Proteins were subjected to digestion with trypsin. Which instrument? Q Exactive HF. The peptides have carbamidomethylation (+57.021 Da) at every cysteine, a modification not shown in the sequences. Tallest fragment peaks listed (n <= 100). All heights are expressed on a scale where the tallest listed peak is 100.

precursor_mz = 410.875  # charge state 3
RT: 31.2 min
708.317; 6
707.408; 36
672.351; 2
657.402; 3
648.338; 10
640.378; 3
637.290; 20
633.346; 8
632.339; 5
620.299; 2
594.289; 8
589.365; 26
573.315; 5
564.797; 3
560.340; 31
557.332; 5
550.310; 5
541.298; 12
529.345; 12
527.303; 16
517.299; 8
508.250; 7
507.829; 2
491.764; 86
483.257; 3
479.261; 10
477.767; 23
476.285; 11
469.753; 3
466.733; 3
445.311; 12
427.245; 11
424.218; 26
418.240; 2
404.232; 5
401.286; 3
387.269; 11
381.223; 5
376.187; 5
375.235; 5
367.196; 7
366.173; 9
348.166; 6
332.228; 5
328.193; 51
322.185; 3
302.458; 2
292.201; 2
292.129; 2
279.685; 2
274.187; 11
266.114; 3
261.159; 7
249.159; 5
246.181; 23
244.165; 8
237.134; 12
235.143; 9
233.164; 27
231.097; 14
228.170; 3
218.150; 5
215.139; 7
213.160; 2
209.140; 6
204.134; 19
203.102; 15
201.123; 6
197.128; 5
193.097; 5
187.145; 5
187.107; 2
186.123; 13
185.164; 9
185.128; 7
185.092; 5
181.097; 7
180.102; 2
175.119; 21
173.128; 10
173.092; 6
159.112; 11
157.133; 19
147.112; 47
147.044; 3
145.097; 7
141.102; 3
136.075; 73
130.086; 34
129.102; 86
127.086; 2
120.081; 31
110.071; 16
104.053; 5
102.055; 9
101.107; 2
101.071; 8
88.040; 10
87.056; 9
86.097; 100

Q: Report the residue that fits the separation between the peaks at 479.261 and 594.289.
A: Observed 115.028, residue mass 115.027, matched to aspartate (D).

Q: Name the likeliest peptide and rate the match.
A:
1. HVELDNVGYGK (prob. 0.99)

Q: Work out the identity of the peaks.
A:
Imm-L/I 86.097
y1-H2O 129.102
Imm-Y 136.075
y1 147.112
y1-NH3 130.086
y4 424.218
y2 204.134
Imm-H 110.071
y2-H2O 186.123
b2 237.134
Imm-D 88.040
b4 479.261
Imm-E 102.055
Imm-N 87.056
b3 366.173
b5 594.289
y3 367.196
b3-H2O 348.166
a2 209.140
Imm-K 101.107
y6-NH3 620.299
y2-NH3 187.107